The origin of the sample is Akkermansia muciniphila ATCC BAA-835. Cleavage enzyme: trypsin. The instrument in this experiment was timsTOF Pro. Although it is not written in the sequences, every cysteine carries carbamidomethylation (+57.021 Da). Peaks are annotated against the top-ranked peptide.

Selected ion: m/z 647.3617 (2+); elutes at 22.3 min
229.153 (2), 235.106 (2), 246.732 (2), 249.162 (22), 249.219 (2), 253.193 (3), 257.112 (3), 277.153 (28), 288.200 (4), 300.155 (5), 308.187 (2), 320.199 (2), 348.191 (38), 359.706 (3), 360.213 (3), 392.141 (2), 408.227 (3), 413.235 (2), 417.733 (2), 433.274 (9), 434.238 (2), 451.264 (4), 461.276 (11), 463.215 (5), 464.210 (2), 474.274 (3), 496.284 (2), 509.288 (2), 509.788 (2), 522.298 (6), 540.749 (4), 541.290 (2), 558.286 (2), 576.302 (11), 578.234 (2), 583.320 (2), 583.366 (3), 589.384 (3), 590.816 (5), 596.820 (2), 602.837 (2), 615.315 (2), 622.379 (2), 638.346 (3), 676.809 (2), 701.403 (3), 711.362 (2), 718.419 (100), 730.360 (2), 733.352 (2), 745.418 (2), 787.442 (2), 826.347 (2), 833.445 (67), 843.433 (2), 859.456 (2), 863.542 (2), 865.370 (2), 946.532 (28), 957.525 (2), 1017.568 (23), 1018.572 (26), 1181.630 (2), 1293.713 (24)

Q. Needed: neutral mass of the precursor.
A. The calculation (m/z − 1.00728) × 2 returns 1292.709 Da.

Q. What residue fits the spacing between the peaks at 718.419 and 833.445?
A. The residue mass of aspartate (D) is 115.027, which matches the gap of 115.026.

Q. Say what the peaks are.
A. y6 = 718.419, y7 = 833.445, b3 = 348.191, b2 = 277.153, y8 = 946.532, y9 M+1 = 1018.572, prec = 1293.713, y9 = 1017.568, a2 = 249.162, b4 = 461.276, b5 = 576.302, y4 = 522.298, AID internal = 300.155, YAID internal = 463.215, y10²⁺ = 590.816, y3 = 451.264, y2 = 288.200, y7-H2O²⁺ = 408.227, y6-NH3 = 701.403, prec-H2O²⁺ = 638.346, y9²⁺ M+1 = 509.788, y9²⁺ = 509.288, a3 = 320.199, YA internal = 235.106, b5-H2O = 558.286, y3-NH3 = 434.238

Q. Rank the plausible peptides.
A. LYAIDPVAYIR
How sure: almost certain, 99%

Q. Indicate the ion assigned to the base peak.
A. Ion y6 is the peak at m/z 718.419: the last 6 residues (PVAYIR), charge 1+.

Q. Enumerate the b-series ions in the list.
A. b2, b3, b4 and b5.